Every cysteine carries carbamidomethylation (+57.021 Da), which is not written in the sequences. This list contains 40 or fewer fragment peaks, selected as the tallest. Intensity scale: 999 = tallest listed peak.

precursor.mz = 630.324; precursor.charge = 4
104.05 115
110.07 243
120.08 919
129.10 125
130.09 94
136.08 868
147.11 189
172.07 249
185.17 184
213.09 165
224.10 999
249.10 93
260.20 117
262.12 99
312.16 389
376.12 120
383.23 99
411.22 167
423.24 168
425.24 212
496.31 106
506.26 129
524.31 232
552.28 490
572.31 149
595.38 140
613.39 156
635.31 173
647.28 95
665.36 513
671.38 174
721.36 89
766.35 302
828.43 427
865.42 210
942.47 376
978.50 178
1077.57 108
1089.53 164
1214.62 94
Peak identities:
immonium F	120.08
immonium Y	136.08
b3	312.16
y6	766.35
immonium H	110.07
b5	524.31
internal-PDVL	425.24
y7	865.42
y1	147.11
y8	978.50
b6	671.38
y5	635.31
b4	411.22
internal-PD	213.09
internal-PDVLF	572.31
y4	506.26
y1-H2O	129.10
internal-MED	376.12
y2	260.20
immonium M	104.05
y9	1077.57
a5	496.31
a4	383.23
y10	1214.62
y1-NH3	130.09
b12++	721.36
Match: VPDVLFYDNIQHVIVMEDMLK, 0.99
Share of listed intensity explained: 58%
Bonds covered: 13 of 20
Protein match: von Willebrand factor A domain-containing protein 8 (VWA8, A3KMH1)
Location: 749-769
Organism: Homo sapiens
Measured neutral mass: 2517.267 Da
Order not fixed by the main ion series: V1-D3, Y7-Q11, D18-M19

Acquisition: The sample was obtained from Homo sapiens. Proteolytic enzyme: trypsin. Ion dissociation was performed by HCD.